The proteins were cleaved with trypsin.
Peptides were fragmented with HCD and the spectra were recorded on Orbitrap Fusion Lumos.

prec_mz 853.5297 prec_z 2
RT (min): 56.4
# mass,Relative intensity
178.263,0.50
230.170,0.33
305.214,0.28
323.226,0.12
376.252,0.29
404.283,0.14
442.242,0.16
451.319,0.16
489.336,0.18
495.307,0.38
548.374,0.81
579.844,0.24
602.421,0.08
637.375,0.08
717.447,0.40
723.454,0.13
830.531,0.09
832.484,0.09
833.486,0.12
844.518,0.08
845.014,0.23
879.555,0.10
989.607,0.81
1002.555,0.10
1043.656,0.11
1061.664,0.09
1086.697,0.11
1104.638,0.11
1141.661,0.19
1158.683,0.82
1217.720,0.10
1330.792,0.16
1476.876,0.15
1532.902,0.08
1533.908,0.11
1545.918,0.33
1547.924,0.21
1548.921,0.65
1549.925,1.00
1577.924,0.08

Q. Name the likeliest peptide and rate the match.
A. (+304.21)-ALLDIGRDPK(+304.21)
Assignment confidence: 0.99

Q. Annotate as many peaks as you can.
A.
305.214	tag ion
376.252	b(1)+
442.242	internal DIGR
451.319	y(1)+
489.336	b(2)+
495.307	y(6)++
548.374	y(2)+
579.844	b(8)++
602.421	b(3)+
717.447	b(4)+
830.531	b(5)+
844.518	parent-H2O++
845.014	parent-NH3++
989.607	y(6)+
1043.656	b(7)+
1104.638	y(7)+
1141.661	b(8)-NH3+
1158.683	b(8)+
1217.720	y(8)+
1330.792	y(9)+